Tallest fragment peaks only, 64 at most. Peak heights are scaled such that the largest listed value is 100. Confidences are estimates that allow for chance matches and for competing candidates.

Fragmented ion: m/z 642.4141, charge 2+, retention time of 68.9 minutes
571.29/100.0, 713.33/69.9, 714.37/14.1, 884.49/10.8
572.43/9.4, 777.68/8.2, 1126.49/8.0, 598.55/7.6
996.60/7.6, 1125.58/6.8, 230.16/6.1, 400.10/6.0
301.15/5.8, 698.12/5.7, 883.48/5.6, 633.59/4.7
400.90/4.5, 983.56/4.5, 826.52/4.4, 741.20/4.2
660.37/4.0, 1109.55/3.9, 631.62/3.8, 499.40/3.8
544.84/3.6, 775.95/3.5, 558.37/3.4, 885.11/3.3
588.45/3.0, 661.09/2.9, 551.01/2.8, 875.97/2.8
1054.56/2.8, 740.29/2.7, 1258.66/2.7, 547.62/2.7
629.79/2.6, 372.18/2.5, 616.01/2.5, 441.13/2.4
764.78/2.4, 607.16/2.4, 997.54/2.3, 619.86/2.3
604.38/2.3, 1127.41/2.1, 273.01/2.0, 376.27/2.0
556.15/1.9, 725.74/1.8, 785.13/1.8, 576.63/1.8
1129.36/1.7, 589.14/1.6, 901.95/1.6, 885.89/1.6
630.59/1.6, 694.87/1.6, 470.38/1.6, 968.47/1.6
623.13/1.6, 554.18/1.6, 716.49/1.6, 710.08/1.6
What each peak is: 571.29 (y(5)); 713.33 (b(5)); 714.37 (b(5) M+1); 884.49 (y(8)); 572.43 (y(5) M+1); 996.60 (b(8)); 400.10 (b(2)); 301.15 (b(1)); 883.48 (b(7)); 983.56 (y(9)); 826.52 (b(6)); 1109.55 (b(9)); 499.40 (b(3)); 372.18 (a(2)); 441.13 (y(4)-NH3); 997.54 (b(8) M+1)
Candidate peptides:
1) (tmt)-AVVVDLGLIR (99%)
Theoretical neutral mass: 1282.8176 Da; Mass error: -3.0 ppm; Explained intensity: 63%; Protein's organism: Homo sapiens

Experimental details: The sample was prepared from Homo sapiens. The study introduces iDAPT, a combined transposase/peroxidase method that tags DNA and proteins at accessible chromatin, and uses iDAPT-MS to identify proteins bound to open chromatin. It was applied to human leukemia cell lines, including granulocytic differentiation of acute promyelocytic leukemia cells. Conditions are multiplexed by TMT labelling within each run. Conditions of this sample: material: nuclear lysate; extract: streptavidin enrichment of biotin-tagged chromatin proteins. The digesting enzyme was trypsin. MS2 spectra: CID, acquired on LTQ Orbitrap. The fragment scans are low resolution (about ±0.5 m/z).